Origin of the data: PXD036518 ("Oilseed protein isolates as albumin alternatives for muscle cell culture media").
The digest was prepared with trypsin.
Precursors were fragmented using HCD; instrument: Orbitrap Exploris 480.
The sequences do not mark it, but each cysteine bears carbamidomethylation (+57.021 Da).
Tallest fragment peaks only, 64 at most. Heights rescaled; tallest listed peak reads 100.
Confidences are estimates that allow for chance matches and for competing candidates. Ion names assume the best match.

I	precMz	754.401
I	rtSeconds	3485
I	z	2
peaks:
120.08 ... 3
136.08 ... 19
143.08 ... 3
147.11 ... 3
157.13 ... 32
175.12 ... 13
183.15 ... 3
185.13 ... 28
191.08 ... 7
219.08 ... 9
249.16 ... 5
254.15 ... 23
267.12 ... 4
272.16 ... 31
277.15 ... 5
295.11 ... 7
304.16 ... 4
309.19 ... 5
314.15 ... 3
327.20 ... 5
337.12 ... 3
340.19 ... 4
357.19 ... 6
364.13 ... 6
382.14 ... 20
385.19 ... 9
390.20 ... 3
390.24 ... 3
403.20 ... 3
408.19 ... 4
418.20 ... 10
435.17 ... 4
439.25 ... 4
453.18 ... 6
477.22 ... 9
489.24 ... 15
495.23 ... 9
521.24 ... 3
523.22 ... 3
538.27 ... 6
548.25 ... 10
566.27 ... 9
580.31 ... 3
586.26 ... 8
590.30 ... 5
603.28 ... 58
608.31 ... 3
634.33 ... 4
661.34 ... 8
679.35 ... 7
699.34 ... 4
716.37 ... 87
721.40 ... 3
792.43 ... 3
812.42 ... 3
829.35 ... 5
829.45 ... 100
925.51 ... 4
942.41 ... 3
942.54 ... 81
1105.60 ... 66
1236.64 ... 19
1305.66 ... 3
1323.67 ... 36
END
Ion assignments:
175.12	y1+
304.16	y2+
418.20	y3+
489.24	y4+
603.28	y5+
716.37	y6+
829.45	y7+
942.54	y8+
1105.60	y9+
1236.64	y10+
1323.67	y11+
185.13	b2+
272.16	b3+
403.20	b4+
566.27	b5+
679.35	b6+
792.43	b7+
586.26	y5-NH3+
699.34	y6-NH3+
812.42	y7-NH3+
925.51	y8-NH3+
1305.66	y11-H2O+
254.15	b3-H2O+
385.19	b4-H2O+
548.25	b5-H2O+
661.34	b6-H2O+
157.13	a2+
538.27	a5+
191.08	internal-SM-CO
219.08	internal-SM
249.16	internal-YL-CO
267.12	internal-MY-CO
277.15	internal-YL
295.11	internal-MY
364.13	internal-SMY-H2O
382.14	internal-SMY
390.24	internal-YLL
408.19	internal-MYL
495.23	internal-LSMY
136.08	immonium Y
Proposed peptides:
1) ALSMYLLLNANER: very strong, 99%
Modified residues: none; Elemental formula: C66H110N18O20S; Calculated mass: 1506.7864 Da; Bonds covered: 11 of 12; Neutral mass: 1506.787 Da; Stretches of unproven order: A1-L2